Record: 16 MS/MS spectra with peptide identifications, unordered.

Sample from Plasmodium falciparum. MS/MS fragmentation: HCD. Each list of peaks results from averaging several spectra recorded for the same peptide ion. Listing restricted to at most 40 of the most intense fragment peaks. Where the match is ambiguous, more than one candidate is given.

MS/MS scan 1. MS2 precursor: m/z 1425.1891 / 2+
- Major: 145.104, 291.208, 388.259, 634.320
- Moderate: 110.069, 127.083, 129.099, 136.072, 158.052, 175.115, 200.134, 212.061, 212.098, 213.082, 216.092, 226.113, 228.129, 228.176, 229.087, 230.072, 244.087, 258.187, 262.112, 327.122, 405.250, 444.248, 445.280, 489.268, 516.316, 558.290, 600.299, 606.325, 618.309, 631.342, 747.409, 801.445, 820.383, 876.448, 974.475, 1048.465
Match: [iTRAQ4plex]-IDNFLEHDNIYELDQVEESLNR
Posterior probability: 90%
Close rivals: none
Annotated peaks: H immonium 110.069, Y immonium 136.072, whole tag 145.104, y1 175.115, b1 258.187, y4 489.268, y5-H2O 600.299, a4 606.325, y5 618.309, b4 634.320, b5 747.409, b6 876.448, y8 974.475

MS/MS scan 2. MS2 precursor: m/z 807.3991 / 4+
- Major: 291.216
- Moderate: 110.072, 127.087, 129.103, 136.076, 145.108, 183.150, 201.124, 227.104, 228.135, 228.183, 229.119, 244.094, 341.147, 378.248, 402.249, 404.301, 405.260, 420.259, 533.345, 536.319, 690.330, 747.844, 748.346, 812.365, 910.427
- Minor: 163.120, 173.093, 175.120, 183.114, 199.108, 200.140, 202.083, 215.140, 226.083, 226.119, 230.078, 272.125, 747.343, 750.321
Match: [iTRAQ4plex]-GNNTTDK[iTRAQ4plex]NMDDELTAINSDLNELEK[iTRAQ4plex]
Posterior probability: 90%
Close rivals: none
Annotated peaks: whole tag 145.108, y1 291.216, y2-H2O 402.249, y2 420.259, y3 533.345, b10(2+) 690.330, b6 747.343, b11(2+) 747.844, b11(2+) M+1 748.346, b12(2+) 812.365, b14-H2O(2+) 910.427

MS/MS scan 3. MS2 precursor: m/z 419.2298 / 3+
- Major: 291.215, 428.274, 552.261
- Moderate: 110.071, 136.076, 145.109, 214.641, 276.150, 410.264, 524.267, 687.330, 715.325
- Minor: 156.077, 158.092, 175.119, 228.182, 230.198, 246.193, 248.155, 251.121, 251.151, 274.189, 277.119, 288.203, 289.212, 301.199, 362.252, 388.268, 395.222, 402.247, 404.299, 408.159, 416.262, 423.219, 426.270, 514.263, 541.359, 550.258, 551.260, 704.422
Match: [iTRAQ4plex]-MFEYIHK[iTRAQ4plex]
Posterior probability: 99%
Close rivals: none
Annotated peaks: H immonium 110.071, Y immonium 136.076, whole tag 145.109, y2(2+) 214.641, a1 248.155, internal IH 251.151, y1-NH3 274.189, b1 276.150, internal FE 277.119, y1 291.215, a2 395.222, y2-H2O 410.264, b2 423.219, y2 428.274, a3 524.267, y3 541.359, b3 552.261, a4 687.330, y4 704.422, b4 715.325

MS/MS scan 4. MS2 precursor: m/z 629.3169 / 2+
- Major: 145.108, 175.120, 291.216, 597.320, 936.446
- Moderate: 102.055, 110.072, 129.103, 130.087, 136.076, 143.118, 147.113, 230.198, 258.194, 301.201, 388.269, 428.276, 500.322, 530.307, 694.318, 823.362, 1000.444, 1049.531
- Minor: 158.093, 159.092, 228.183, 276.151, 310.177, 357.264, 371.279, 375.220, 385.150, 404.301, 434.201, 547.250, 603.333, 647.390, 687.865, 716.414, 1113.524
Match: [iTRAQ4plex]-ILEFSM[Oxidation]SDR
Posterior probability: 99%
Close rivals: none
Annotated peaks: E immonium 102.055, whole tag 145.108, y1-NH3 158.093, y1 175.120, a1 230.198, b1 258.194, b2 371.279, b3 500.322, y5-CH4SO 547.250, precursor-CH4SO(2+) 597.320, b4 647.390, y6-CH4SO 694.318, b5-H2O 716.414, y7-CH4SO 823.362, y8-CH4SO 936.446, y8 1000.444

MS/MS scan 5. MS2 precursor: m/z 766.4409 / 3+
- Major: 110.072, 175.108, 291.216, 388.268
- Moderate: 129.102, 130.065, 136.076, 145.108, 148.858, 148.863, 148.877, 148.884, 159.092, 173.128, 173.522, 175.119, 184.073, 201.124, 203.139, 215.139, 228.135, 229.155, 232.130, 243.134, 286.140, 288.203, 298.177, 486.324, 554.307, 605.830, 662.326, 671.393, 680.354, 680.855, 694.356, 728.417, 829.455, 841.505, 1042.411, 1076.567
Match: [iTRAQ4plex]-HYLLGIWSNMLNIIPPK[iTRAQ4plex]
Posterior probability: 90%
Close rivals: none
Annotated peaks: H immonium 110.072, Y immonium 136.076, whole tag 145.108, W immonium 159.092, y1 291.216, y2 388.268, b9-H2O(2+) 605.830, b4 671.393, b10(2+) 680.354, b10(2+) M+1 680.855, b5 728.417, b6 841.505

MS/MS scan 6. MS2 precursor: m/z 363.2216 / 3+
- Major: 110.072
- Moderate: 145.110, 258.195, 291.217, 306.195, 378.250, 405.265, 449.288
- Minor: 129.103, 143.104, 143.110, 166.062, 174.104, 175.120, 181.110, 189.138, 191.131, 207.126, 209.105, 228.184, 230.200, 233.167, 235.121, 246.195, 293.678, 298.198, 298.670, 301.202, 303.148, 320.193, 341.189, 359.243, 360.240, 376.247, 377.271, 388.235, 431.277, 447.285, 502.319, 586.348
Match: [iTRAQ4plex]-IFPHASK[iTRAQ4plex]
Posterior probability: 99%
Close rivals: none
Annotated peaks: H immonium 110.072, whole tag 145.110, internal HA-CO 181.110, internal PH-CO 207.126, internal HA 209.105, a1 230.200, internal PH 235.121, b1 258.195, y1 291.217, y4(2+) 293.678, b4(2+) 320.193, y2-H2O 360.240, a2 377.271, y2 378.250, b2 405.265, y3-H2O 431.277, y3 449.288, b3 502.319, y4 586.348

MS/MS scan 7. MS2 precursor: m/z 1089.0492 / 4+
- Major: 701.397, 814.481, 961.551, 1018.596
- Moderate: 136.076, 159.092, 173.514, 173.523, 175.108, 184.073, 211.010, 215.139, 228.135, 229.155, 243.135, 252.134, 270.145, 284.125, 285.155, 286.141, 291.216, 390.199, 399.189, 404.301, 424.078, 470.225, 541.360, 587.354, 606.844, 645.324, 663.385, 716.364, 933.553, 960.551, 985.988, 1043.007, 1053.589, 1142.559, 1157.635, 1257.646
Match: [iTRAQ4plex]-IDTINLFPATLFDAYMVAQNPGEWMLSC[Carbamidomethyl]QNLNHLK[iTRAQ4plex]
Posterior probability: 90%
Close rivals: none
Annotated peaks: Y immonium 136.076, W immonium 159.092, internal TI 215.139, internal IN 228.135, internal PAT-H2O 252.134, internal PAT 270.145, internal PGE 284.125, y1 291.216, y2 404.301, y3 541.360, b4 587.354, internal PATLFD 645.324, b5 701.397, b6 814.481, a7 933.553, b7 961.551, y15(2+) 985.988, y16(2+) 1043.007, y18(2+) 1142.559, y9 1257.646

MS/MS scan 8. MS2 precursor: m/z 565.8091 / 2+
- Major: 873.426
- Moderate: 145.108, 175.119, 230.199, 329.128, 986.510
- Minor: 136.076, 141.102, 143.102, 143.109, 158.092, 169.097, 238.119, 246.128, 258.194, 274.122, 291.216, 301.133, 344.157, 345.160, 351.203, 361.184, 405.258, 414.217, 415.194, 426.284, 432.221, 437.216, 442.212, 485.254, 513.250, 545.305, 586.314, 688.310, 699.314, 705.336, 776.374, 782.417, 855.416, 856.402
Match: [iTRAQ4plex]-IPAC[Carbamidomethyl]IAGER
Posterior probability: 99%
Close rivals: none
Annotated peaks: internal PA-CO 141.102, whole tag 145.108, y1-NH3 158.092, internal PA 169.097, y1 175.119, a1 230.199, internal C[Carbamidomethyl]I-CO 246.128, b1 258.194, internal C[Carbamidomethyl]I 274.122, internal PAC[Carbamidomethyl] 329.128, y3-NH3 344.157, internal AC[Carbamidomethyl]I 345.160, y3 361.184, y4-H2O 414.217, y4-NH3 415.194, b3 426.284, y4 432.221, y8(2+) 437.216, internal PAC[Carbamidomethyl]I 442.212, internal PAC[Carbamidomethyl]IA 513.250, y5 545.305, b4 586.314, y6-NH3 688.310, y6 705.336, y7 776.374, y8-H2O 855.416, y8-NH3 856.402, y8 873.426

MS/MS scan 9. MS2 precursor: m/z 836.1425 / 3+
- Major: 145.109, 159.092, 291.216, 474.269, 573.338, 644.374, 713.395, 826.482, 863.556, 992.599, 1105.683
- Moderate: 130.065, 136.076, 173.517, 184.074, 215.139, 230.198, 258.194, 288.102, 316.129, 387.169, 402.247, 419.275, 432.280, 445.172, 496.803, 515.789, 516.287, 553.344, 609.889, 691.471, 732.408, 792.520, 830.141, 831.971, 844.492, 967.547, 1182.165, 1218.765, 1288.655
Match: [iTRAQ4plex]-LSEVASLWEELLEATK[iTRAQ4plex]QK[iTRAQ4plex]
Posterior probability: 99%
Close rivals: none
Annotated peaks: whole tag 145.109, W immonium 159.092, a1 230.198, b1 258.194, y1 291.216, internal WE 316.129, y2-NH3 402.247, y2 419.275, y5(2+) 432.280, internal WEE 445.172, b3 474.269, y6(2+) 496.803, y7(2+) 553.344, b4 573.338, y8(2+) 609.889, b5 644.374, y3 691.471, b6-H2O 713.395, y4 792.520, b7-H2O 826.482, precursor-H2O(3+) 830.141, y11(2+) 831.971, b7 844.492, y5 863.556, y14(2+) 967.547, y6 992.599, y7 1105.683, y8 1218.765, b10 1288.655

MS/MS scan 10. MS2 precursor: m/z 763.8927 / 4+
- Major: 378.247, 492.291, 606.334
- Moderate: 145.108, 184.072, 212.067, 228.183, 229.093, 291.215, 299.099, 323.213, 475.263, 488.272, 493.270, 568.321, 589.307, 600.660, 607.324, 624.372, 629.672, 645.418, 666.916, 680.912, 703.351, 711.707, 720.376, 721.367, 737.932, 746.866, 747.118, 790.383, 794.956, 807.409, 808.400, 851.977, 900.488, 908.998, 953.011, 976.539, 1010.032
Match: [iTRAQ4plex]-K[iTRAQ4plex]IDTNDK[iTRAQ4plex]INNNNSNNNSNNNSK[iTRAQ4plex]
Posterior probability: 99%
Close rivals: none
Annotated peaks: whole tag 145.108, internal NN 229.093, y1 291.215, b3(2+) 323.213, y2 378.247, y3-NH3 475.263, b6(2+) 488.272, y3 492.291, b11(3+) 568.321, y4-NH3 589.307, y4 606.334, b7(2+) 624.372, b3 645.418, b8(2+) 680.912, y5-NH3 703.351, y5 720.376, y5 M+1 721.367, b9(2+) 737.932, y6-NH3 790.383, b10(2+) 794.956, y6 807.409, y6 M+1 808.400, b11(2+) 851.977, b12-NH3(2+) 900.488, b12(2+) 908.998

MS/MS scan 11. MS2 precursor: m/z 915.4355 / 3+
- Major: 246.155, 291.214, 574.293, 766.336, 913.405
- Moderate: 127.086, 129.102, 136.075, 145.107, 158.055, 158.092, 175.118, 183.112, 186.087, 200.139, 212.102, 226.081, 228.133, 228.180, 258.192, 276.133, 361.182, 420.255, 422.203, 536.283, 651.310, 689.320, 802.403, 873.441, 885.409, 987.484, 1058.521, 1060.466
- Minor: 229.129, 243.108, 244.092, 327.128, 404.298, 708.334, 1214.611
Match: [iTRAQ4plex]-IYDDDFFQNLDGVANALDNVDAR
Posterior probability: 99%
Close rivals: none
Annotated peaks: Y immonium 136.075, whole tag 145.107, y1-NH3 158.092, y1 175.118, internal AN 186.087, internal NL-CO 200.139, internal NL 228.133, y2-NH3 229.129, internal QN 243.108, y2 246.155, b1 258.192, internal FQ 276.133, y3 361.182, b3 536.283, y5 574.293, b4 651.310, y6 689.320, b5 766.336, y7 802.403, y8 873.441, a6 885.409, b6 913.405, y9 987.484, y10 1058.521, b7 1060.466, y12 1214.611

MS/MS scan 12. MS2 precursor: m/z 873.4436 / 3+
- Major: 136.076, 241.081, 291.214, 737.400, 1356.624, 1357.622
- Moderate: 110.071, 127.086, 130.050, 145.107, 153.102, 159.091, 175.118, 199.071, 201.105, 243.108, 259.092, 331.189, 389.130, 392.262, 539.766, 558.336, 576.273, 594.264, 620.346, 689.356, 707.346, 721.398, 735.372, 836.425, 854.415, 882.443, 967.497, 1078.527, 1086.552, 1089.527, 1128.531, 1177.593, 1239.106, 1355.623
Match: [iTRAQ4plex]-LVSGGYDNQVIIWM[Oxidation]FDNNTK[iTRAQ4plex]
Posterior probability: 85%
Close rivals: [iTRAQ4plex]-LVSGGYDNQVIIW[Oxidation]MFDNNTK[iTRAQ4plex] (confidence 15%)
These differ only in where the modification sits.
Annotated peaks for the leading candidate: Y immonium 136.076, whole tag 145.107, W immonium 159.091, y1 291.214, y2 392.262, b5 558.336, internal IWM[Oxidation]F 594.264, y4 620.346, b6 721.398, y5 735.372, b7 836.425, y6 882.443, b9 1078.527, b10 1177.593

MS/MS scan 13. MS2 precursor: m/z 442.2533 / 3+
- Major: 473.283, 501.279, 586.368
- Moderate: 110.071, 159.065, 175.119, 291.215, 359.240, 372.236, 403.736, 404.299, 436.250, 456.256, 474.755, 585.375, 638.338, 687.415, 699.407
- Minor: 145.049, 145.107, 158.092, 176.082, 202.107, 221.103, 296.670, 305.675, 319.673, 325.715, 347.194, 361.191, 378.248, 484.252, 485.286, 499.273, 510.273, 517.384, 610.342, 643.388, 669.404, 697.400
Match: [iTRAQ4plex]-LNEHTINALR
Posterior probability: 99%
Close rivals: none
Annotated peaks: H immonium 110.071, whole tag 145.107, y1-NH3 158.092, y1 175.119, b4(2+) 319.673, y3 359.240, b5-H2O(2+) 361.191, b2 372.236, y7-H2O(2+) 403.736, precursor-H2O(3+) 436.250, y4-NH3 456.256, y4 473.283, b7-H2O(2+) 474.755, b3-NH3 484.252, b3 501.279, b8-H2O(2+) 510.273, y5 586.368, a4 610.342, b4 638.338, y6-H2O 669.404, y6 687.415

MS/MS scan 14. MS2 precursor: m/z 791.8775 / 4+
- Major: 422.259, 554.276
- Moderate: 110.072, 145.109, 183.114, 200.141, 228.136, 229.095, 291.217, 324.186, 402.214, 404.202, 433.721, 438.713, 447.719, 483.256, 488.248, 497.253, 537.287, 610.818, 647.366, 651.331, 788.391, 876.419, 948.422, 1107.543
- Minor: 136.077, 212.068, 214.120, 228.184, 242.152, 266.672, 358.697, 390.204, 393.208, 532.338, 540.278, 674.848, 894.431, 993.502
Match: [iTRAQ4plex]-K[iTRAQ4plex]DDC[Carbamidomethyl]SVNIQVVNNNNDVC[Carbamidomethyl]HNDMK[iTRAQ4plex]
Posterior probability: 99%
Close rivals: none
Annotated peaks: H immonium 110.072, whole tag 145.109, internal NI-CO 200.141, internal VN 214.120, internal NI 228.136, internal NN 229.095, internal IQ 242.152, b2(2+) 266.672, y1 291.217, b3(2+) 324.186, b4(2+) 404.202, y2 422.259, b5-H2O(2+) 438.713, b5(2+) 447.719, b6-H2O(2+) 488.248, b6(2+) 497.253, b2 532.338, y3 537.287, b7(2+) 554.276, b8(2+) 610.818, b3 647.366, y4 651.331, b9(2+) 674.848, y5 788.391, b5-H2O 876.419, b5 894.431, y6 948.422, b6 993.502, b7 1107.543

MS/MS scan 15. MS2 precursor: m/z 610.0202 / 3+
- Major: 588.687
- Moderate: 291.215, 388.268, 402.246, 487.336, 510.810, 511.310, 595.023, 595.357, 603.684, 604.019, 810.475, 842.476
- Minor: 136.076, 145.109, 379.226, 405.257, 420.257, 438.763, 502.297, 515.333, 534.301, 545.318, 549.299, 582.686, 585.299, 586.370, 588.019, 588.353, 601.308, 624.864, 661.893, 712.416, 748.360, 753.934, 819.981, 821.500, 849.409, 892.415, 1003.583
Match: [iTRAQ4plex]-LM[Oxidation]TSTISIK[iTRAQ4plex]EEK[iTRAQ4plex]
Posterior probability: 99%
Close rivals: none
Annotated peaks: whole tag 145.109, y1 291.215, y2-H2O 402.246, y2 420.257, y6(2+) 511.310, internal IK[iTRAQ4plex]E 515.333, y3 549.299, precursor-CH4SO(3+) 588.687, precursor-H2O(3+) 604.019, y9(2+) 661.893, y10(2+) 712.416, y4 821.500

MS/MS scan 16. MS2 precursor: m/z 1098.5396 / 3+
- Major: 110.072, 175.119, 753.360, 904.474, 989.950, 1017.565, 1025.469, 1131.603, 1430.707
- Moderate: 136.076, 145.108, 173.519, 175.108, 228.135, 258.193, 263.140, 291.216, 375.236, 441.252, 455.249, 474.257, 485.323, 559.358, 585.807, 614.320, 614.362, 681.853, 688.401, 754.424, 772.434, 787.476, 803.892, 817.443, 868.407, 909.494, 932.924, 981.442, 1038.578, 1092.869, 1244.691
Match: [iTRAQ4plex]-IQVESAHFNGYDTEENALNLSEEALSLR
Posterior probability: 99%
Close rivals: none
Annotated peaks: H immonium 110.072, Y immonium 136.076, whole tag 145.108, y1 175.119, internal QV 228.135, b1 258.193, y3 375.236, b7(2+) 455.249, b3 485.323, y5 559.358, b9(2+) 585.807, b10(2+) 614.320, b4 614.362, y6 688.401, b12(2+) 753.360, b6-H2O 754.424, b6 772.434, b13(2+) 803.892, y7 817.443, b14(2+) 868.407, y8 904.474, b7 909.494, b15(2+) 932.924, b16-NH3(2+) 981.442, b16(2+) 989.950, y9 1017.565, b17(2+) 1025.469, precursor-NH3(3+) 1092.869, y10 1131.603, y11 1244.691